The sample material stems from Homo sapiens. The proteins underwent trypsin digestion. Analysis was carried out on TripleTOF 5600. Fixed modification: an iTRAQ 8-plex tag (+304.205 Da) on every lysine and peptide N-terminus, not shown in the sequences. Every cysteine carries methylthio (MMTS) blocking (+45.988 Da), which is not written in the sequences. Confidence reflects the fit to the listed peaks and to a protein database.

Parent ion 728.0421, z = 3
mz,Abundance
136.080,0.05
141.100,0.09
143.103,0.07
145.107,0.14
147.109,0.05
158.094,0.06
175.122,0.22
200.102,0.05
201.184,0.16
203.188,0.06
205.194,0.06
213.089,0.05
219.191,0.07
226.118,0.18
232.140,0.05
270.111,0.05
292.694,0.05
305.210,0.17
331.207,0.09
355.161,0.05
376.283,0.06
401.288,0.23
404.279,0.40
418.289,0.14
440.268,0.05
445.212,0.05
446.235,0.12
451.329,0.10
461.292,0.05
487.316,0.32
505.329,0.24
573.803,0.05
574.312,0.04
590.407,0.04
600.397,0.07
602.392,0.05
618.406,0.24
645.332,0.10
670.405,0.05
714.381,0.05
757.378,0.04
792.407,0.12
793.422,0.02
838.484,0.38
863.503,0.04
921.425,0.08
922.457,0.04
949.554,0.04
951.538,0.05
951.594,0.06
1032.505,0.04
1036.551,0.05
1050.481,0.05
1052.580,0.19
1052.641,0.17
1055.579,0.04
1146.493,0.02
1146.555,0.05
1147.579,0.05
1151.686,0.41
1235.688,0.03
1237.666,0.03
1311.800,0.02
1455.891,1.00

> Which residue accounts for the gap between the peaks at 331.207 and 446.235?
For a gap of 115.028, the match is aspartate (D), with residue mass 115.027.

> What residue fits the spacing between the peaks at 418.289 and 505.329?
Difference 87.040, in line with serine (S) (residue mass 87.032).

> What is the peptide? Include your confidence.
{"LSPPYSSPQEFAQDVGR": "99%"}

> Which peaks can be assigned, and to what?
487.316 [b2-H2O], 505.329 [b2], 175.122 [y1], 305.210 [tag ion], 418.289 [b1], 792.407 [y7], 446.235 [y4], 645.332 [y6], 331.207 [y3], 921.425 [y8], 158.094 [y1-NH3], 355.161 [int. PQE], 1146.555 [y10], 232.140 [y2], 445.212 [int. SPPY], 602.392 [b3], 1036.551 [b7]

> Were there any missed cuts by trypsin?
None.